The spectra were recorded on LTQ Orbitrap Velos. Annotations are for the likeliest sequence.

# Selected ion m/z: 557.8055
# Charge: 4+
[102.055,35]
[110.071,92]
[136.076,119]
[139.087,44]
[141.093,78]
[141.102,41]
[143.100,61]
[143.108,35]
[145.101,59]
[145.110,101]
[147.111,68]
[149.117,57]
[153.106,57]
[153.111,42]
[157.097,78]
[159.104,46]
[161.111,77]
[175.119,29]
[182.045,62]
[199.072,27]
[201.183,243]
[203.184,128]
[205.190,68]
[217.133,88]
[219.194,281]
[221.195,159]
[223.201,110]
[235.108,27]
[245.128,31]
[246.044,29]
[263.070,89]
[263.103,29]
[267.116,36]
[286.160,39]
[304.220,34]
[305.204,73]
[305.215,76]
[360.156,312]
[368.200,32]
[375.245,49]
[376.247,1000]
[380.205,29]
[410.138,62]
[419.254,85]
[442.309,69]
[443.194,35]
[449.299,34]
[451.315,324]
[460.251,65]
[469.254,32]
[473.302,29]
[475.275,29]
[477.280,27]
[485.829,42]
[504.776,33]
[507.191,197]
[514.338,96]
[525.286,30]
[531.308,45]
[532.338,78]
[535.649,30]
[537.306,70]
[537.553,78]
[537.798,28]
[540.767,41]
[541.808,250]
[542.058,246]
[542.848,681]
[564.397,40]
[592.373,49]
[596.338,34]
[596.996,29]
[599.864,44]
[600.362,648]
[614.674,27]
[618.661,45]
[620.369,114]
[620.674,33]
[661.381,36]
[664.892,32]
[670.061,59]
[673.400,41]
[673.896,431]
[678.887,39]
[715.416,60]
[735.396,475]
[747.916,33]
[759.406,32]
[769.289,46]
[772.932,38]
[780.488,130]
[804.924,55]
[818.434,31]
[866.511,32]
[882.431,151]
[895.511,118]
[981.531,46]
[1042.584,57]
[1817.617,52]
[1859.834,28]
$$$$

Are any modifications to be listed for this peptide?
Yes, as follows: an iTRAQ 8-plex tag on the N-terminus, oxidation on M5, an iTRAQ 8-plex tag on K11 and an iTRAQ 8-plex tag on K12.

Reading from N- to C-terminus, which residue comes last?
K, lysine.

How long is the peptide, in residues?
Residues: 12.

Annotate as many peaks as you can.
451.32 (y1) | 442.31 (y2++) | 485.83 (y3++) | 514.34 (y4++) | 542.85 (y5++) | 600.36 (y6++) | 673.90 (y7++) | 804.92 (y9++) | 376.25 (b1) | 473.30 (b2) | 620.37 (b3) | 735.40 (b4) | 882.43 (b5) | 664.89 (y7-H2O++) | 772.93 (y9-CH4SO++) | 818.43 (b5-CH4SO) | 592.37 (a3) | 541.81 (p-CH4SO++++) | 217.13 (int(PF-CO)) | 235.11 (int(FD-CO)) | 245.13 (int(PF)) | 263.07 (int(DM(+15.99))) | 263.10 (int(FD)) | 360.16 (int(PFD)) | 410.14 (int(FDM(+15.99))) | 507.19 (int(PFDM(+15.99))) | 769.29 (int(PFDM(+15.99)FD)) | 305.22 (tag ion) | 542.06 (p-CH4SO++++ iso1)

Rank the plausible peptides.
(+304.21)-APFDM(+15.99)FDGGSK(+304.21)K(+304.21) - confident

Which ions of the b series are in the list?
b1, b2, b3, b4 and b5.

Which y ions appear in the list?
y1, y2, y3, y4, y5, y6, y7 and y9.

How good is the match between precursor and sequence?
The m/z calculates to 557.8092, so the error is -6.6 ppm.